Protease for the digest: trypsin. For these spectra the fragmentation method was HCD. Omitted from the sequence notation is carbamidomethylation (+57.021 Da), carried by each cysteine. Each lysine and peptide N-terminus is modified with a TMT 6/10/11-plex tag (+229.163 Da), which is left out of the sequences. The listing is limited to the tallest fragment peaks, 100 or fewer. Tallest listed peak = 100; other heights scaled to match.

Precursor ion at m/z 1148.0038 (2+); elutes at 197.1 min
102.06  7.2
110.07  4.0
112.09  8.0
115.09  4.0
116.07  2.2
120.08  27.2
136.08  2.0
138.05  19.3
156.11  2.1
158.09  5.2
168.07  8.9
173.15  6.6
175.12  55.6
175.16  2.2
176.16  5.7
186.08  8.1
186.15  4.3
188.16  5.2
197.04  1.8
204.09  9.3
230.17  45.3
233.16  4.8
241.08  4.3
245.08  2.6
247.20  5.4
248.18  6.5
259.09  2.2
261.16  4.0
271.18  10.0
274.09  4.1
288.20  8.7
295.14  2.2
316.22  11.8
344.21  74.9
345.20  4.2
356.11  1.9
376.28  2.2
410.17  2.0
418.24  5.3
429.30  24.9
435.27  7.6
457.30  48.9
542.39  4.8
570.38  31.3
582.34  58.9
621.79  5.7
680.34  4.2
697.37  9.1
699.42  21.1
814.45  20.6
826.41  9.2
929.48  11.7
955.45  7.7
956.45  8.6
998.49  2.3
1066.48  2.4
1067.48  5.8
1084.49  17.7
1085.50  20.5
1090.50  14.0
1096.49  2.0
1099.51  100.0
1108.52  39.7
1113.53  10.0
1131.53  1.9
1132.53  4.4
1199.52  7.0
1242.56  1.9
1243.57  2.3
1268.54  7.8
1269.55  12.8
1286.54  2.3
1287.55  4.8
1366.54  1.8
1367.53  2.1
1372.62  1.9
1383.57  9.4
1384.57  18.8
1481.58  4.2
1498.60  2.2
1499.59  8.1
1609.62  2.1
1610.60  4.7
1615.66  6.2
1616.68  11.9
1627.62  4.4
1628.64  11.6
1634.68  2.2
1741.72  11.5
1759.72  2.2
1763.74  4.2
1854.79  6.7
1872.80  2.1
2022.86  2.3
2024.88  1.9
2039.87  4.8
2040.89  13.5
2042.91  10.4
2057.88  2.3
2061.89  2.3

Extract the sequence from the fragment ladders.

The precursor sits at m/z 1148.0038 with charge 2+, so the neutral mass is 2293.993 Da.

Starting from water plus a proton (19.018), the y series reads from the C-terminus:
y1 175.12: +156.10 = R
y2 288.20: +113.08 = L/I
y3 435.27: +147.07 = F
y4 582.34: +147.07 = F
y5 697.37: +115.03 = D
y6 826.41: +129.04 = E
y7 955.45: +129.04 = E
y8 1084.49: +129.04 = E
y9 1199.52: +115.03 = D
The gap from the last y ion to the whole peptide (MH+) is 1095.48, which corresponds to an open gap

Take a proton (1.007) as the start and read the b series from the N-terminus:
b1 344.21: +343.20 = N with the terminal +229.16
b2 457.30: +113.09 = L/I
b3 570.38: +113.08 = L/I
b4 699.42: +129.04 = E
b5 814.45: +115.03 = D
b6 929.48: +115.03 = D

Joining the ladders at b 929.48 and y 1199.52: 167.01 = S(+79.97)

Sequence matched: NLLEDDS(ph)DEEEDFFLR (theoretical mass 2293.983 Da). These steps cannot tell L from I.

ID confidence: 0.99
Fragment matches:
102.06,imm(E)
112.09,imm(R-NH3)
120.08,imm(F)
158.09,y1-NH3
175.12,y1
230.17,tag ion
233.16,internal FL-CO
241.08,internal EE-H2O
245.08,internal ED
259.09,internal EE
261.16,internal FL
271.18,y2-NH3
288.20,y2
295.14,internal FF
316.22,a1
344.21,b1
410.17,internal DFF
418.24,y3-NH3
429.30,a2
435.27,y3
457.30,b2
542.39,a3
570.38,b3
582.34,y4
680.34,y5-NH3
697.37,y5
699.42,b4
814.45,b5
826.41,y6
929.48,b6
955.45,y7
956.45,y7+i
998.49,b7-H3PO4
1066.48,y8-H2O
1084.49,y8
1085.50,y8+i
1113.53,b8-H3PO4
1199.52,y9
1242.56,b9-H3PO4
1243.57,b9-H3PO4+i
1268.54,y10-H3PO4
1383.57,y11-H3PO4
1498.60,y12-H3PO4